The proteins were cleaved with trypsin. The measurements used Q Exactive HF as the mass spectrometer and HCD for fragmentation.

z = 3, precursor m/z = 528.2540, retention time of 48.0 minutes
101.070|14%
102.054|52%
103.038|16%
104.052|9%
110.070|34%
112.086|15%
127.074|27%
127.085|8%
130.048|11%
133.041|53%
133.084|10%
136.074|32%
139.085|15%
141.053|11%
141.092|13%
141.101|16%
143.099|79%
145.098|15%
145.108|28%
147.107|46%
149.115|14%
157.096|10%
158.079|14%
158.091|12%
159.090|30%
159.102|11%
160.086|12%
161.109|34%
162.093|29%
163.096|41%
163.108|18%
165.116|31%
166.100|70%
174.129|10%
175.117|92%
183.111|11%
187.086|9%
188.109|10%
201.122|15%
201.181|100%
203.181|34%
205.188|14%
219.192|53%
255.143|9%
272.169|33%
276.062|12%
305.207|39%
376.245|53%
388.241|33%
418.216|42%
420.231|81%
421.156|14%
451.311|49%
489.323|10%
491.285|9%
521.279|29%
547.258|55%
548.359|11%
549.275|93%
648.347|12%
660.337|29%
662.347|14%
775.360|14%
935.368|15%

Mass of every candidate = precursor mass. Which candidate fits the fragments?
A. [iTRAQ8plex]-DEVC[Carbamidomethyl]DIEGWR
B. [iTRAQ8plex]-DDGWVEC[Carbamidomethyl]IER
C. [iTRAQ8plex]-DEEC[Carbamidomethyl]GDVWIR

Final answer: A, [iTRAQ8plex]-DEVC[Carbamidomethyl]DIEGWR. Matched ions (b and y): 7 for A, 1 for B and 2 for C.

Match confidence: 99%
Marked peaks:
y1 175.12
y3 418.22
y4 547.26
y5 660.34
y6 775.36
b1 420.23
b2 549.28
b3 648.35
y1-NH3 158.09
a2 521.28
immonium E 102.05
immonium R-NH3 112.09
immonium C(cam) 133.04
immonium W 159.09
whole tag 305.21